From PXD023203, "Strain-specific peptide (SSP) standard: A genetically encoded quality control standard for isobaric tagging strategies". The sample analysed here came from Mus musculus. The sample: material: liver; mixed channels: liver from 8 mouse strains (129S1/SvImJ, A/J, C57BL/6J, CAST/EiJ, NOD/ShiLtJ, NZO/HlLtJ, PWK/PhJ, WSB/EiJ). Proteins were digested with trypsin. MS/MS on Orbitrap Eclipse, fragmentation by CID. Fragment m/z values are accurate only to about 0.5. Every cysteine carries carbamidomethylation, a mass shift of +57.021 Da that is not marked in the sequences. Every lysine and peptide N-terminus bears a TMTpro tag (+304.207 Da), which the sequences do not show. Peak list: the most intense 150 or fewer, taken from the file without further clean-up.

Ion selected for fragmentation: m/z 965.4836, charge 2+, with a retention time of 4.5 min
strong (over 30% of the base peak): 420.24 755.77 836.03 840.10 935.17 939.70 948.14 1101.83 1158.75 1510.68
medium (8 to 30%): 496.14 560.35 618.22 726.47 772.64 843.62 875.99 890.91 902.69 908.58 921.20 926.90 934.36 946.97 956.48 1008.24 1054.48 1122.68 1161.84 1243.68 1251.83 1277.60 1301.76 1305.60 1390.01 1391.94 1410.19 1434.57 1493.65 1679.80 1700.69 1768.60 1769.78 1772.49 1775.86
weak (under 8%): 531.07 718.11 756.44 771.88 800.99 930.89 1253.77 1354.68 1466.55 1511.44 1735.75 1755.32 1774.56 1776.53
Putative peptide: DTNHGPQNHEAHLR
Reliability: near certain
Also possible: none close
Formula: C74[13C]7H125N27[15N]2O26
Calculated mass: 1928.9526 Da
Error: +0.0 ppm
Share of listed intensity explained: 34%
Backbone bonds with an ion: 5 of 13
Species: Mus musculus
Measured neutral mass: 1928.953 Da
Residues the ladder does not order: T2-H4, G5-Q7, N8-H9, A11-R14
Annotated peaks:
ion	m/z
b1	420.24
b3-NH3	618.22
b10++	718.11
y13++	755.77
b6-H2O	908.58
precursor-H2O++	956.48
b7	1054.48
y10	1158.75
y11-H2O or a9	1277.60
b9	1305.60
b10	1434.57
y13-NH3	1493.65
y13	1510.68